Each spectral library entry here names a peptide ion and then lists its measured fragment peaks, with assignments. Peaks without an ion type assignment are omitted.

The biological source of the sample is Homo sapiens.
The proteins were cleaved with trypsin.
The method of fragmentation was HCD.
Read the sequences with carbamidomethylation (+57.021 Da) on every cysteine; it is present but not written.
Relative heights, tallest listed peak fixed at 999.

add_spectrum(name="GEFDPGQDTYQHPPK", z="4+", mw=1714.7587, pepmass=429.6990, mz_array=[101.07,102.06,110.07,120.08,127.09,129.10,130.09,136.08,147.11,155.08,159.08,187.07,189.09,213.09,217.08,226.16,235.11,244.17,263.10,283.14,292.13,323.21,334.14,341.22,385.21,398.17,423.21,435.73,449.17,460.27,478.28,484.73,493.24,548.27,548.76,585.78,589.32,603.25,606.34,634.31,769.40], intensity_array=[160,167,274,574,48,257,147,458,321,94,442,465,112,38,37,64,107,321,206,116,44,82,67,999,100,99,124,99,258,58,99,44,136,54,151,53,53,91,81,122,87], ann=["imm. Q","imm. E","imm. H","imm. F","internal PG-CO","y1-H2O","y1-NH3","imm. Y","y1","internal PG","a2","b2","internal DT-CO","internal DP","internal DT","y2-H2O","internal FD-CO","y2","internal FD","internal PGQ","internal YQ","y3-H2O","b3","y3","y6++","internal DPGQ","y11+++","y7++","b4","y4-H2O","y4","y8-NH3++","y8++","y9-H2O++","y9-NH3++","y10++","y5-NH3","b6","y5","y11++","y6"])
Chance of being right: 0.99

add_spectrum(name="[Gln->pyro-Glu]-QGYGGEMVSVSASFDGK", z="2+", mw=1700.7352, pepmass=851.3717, mz_array=[115.05,120.08,129.10,130.09,136.08,147.11,159.08,186.12,187.07,187.11,204.13,207.11,221.09,235.11,244.09,246.11,261.09,278.11,301.15,304.13,318.11,319.16,332.12,350.13,361.15,375.13,389.14,407.15,418.17,421.17,428.16,446.16,448.22,466.23,535.25,547.21,553.26,557.20,575.21,606.29,624.30,688.24,693.32,706.25,711.33,805.32,810.40,879.42,897.43,978.49,996.50,1127.55], intensity_array=[29,36,83,19,175,19,11,42,97,38,221,32,16,19,247,12,76,12,19,75,97,190,234,40,34,78,382,138,193,11,31,409,31,155,15,73,239,115,999,10,165,67,29,189,537,18,103,44,511,11,144,96], ann=["internal GG","imm. F","y1-H2O","y1-NH3","imm. Y","y1","internal SA","y2-H2O","internal GE","y2-NH3","y2","internal SF-CO","internal GY","internal SF","internal GGE","internal SAS","internal EM","internal GYG","y3-H2O","a3","internal GEM","y3","b3","internal SFD","a4","internal GGEM","b4","internal YGGE","a5","internal ASFD","b5-H2O","b5","y4-H2O","y4","y5-H2O","a6","y5","b6-H2O","b6","y6-H2O","y6","b7-H2O","y7-H2O","b7","y7","b8","y8","y9-H2O","y9","y10-H2O","y10","y11"])
Chance of being right: 0.99

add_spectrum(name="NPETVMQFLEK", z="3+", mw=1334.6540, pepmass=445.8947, mz_array=[120.08,129.10,130.09,147.11,184.11,195.08,199.11,212.10,215.14,227.10,231.12,233.17,243.14,258.15,260.11,261.16,268.66,276.16,310.14,323.14,323.68,324.12,328.15,341.15,372.19,389.24,389.70,390.20,424.19,427.22,442.20,513.27,523.25,536.31,541.26,646.36,647.34,654.29,655.28,664.37,672.31,795.41,800.37], intensity_array=[441,252,182,361,34,134,52,232,61,123,66,232,126,541,120,178,48,430,315,96,93,82,122,196,117,480,30,43,999,57,413,87,750,852,268,170,729,36,61,306,109,160,27], ann=["imm. F","y1-H2O","y1-NH3","y1","a2","b2-NH3","internal PE-CO","b2","internal LE-CO","internal PE","internal VM","internal FL-CO","internal LE","y2-H2O","internal MQ","internal FL","y4++","y2","internal PET-H2O","b3-H2O","y5-H2O++","b3-NH3","internal PET","b3","internal FLE-H2O","y3","y6-NH3++","internal FLE","b4-H2O","internal PETV","b4","a5","b5-H2O","y4","b5","y5-H2O","y5-NH3","b6-H2O","b6-NH3","y5","b6","y6","b7"])
Chance of being right: 0.99